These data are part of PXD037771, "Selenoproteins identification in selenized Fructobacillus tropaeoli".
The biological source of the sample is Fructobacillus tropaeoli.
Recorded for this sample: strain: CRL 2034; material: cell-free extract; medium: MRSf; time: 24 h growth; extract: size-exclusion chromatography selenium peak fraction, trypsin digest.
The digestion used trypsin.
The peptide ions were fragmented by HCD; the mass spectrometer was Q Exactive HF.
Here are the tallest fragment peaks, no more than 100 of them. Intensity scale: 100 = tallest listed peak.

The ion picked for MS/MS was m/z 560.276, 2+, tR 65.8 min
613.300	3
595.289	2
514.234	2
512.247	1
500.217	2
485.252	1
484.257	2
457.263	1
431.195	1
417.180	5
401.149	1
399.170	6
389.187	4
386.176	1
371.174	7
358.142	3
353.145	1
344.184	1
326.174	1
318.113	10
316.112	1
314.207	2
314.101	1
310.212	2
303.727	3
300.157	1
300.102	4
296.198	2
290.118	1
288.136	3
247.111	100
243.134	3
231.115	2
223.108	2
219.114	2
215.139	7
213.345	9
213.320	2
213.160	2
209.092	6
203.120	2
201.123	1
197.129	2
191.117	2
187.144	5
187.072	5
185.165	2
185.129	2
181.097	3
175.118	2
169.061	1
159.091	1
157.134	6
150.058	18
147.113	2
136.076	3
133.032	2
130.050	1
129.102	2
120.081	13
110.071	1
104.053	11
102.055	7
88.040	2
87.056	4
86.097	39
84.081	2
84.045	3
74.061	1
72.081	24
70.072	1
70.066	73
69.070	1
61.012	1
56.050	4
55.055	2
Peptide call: EGMVITIEPM, confident, 98%
Monoisotopic mass: 1118.5352 Da; Matched intensity: 76%; Backbone bonds with an ion: 5 of 9; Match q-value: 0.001; Source protein: Methionine aminopeptidase (map, A0A3F3GYI9); Position in protein: 196-205; Organism: Fructobacillus tropaeoli; Neutral mass: 1118.537 Da; Cleavage: one end was not made by the enzyme; Stretches of unproven order: E1-G2, I5-E8
Matched peaks:
* 70.066 = imm. P
* 72.081 = imm. V
* 74.061 = imm. T
* 84.045 = imm. E-H2O
* 86.097 = imm. L/I
* 102.055 = a1
* 104.053 = imm. M
* 150.058 = y1
* 169.061 = b2-H2O
* 185.165 = int(VI-CO)
* 187.072 = b2
* 187.144 = int(IT-CO)
* 197.129 = int(IT-H2O)
* 203.120 = int(MV-CO)
* 213.160 = int(VI)
* 215.139 = int(IT)
* 231.115 = int(MV)
* 243.134 = int(IE)
* 247.111 = y2
* 288.136 = int(GMV)
* 290.118 = a3
* 296.198 = int(VIT-H2O)
* 300.102 = b3-H2O
* 314.207 = int(VIT)
* 318.113 = b3
* 326.174 = int(TIE-H2O)
* 344.184 = int(TIE)
* 358.142 = y3-H2O
* 389.187 = a4
* 399.170 = b4-H2O
* 417.180 = b4
* 457.263 = int(ITIE)
* 613.300 = b6-H2O